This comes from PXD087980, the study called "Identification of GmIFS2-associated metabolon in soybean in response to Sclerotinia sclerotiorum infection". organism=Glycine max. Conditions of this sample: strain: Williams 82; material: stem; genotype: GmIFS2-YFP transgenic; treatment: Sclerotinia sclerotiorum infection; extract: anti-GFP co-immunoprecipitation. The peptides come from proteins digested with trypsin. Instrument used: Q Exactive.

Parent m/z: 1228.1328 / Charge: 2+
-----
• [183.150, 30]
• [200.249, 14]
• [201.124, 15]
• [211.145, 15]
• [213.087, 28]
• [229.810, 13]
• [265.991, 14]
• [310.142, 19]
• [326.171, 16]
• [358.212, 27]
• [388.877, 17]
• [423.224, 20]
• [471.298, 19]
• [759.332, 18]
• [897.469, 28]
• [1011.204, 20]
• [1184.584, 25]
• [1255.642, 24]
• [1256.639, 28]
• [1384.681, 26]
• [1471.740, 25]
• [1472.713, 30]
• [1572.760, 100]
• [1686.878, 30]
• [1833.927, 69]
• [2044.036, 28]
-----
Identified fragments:
897.469 y8+
1184.584 y11+ +TSV
1255.642 y12+ +A
1384.681 y13+ +E
1471.740 y14+ +S
1572.760 y15+ +T
201.124 b2+ +IS
310.142 int PDP
326.171 int DPI
358.212 int PIF
423.224 int PDPI
471.298 int PIFL
1256.639 y12+ isotope
Top hit: ISPDPIFLTSEATSVGGFYAINR (fairly confident, 90%)
Mass error: +3.2 ppm
Share of listed intensity explained: 53%
Neutral mass: 2454.251 Da
Order not fixed by the main ion series: I1-S2, P3-L8, T13-V15, G16-R23